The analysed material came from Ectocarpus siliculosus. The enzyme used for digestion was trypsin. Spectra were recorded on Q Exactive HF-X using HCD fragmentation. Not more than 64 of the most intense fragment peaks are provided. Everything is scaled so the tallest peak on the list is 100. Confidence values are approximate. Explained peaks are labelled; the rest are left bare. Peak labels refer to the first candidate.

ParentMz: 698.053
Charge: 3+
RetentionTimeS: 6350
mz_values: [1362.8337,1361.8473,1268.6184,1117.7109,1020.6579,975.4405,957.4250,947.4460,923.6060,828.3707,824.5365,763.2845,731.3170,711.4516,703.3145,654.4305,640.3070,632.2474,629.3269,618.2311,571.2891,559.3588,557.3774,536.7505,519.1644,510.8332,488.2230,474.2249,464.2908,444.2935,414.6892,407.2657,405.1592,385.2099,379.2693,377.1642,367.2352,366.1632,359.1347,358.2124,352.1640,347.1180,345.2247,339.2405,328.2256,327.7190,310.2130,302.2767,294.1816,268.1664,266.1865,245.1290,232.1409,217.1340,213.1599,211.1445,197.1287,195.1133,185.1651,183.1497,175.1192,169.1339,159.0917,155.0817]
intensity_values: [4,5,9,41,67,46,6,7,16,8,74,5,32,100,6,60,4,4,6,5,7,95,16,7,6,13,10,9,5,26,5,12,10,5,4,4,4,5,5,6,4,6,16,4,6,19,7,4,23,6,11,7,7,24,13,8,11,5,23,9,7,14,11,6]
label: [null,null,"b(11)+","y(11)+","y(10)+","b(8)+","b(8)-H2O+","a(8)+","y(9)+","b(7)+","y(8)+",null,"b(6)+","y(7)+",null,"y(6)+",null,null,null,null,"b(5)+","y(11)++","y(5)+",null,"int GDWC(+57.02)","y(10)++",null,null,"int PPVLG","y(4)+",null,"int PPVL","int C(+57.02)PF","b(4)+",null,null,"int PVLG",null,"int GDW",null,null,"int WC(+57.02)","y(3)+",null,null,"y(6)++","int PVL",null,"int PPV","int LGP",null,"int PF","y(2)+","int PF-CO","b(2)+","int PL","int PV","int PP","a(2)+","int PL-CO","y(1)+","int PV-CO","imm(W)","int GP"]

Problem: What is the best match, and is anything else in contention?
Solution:
* LVGDWC(+57.02)PFPPVLGPLVLGR, 0.99

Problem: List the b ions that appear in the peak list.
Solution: b2, b4, b5, b6, b7, b8 and b11.

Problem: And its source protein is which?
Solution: Ferredoxin component (Esi_0059_0038, D8LQ48), residues 125 to 143.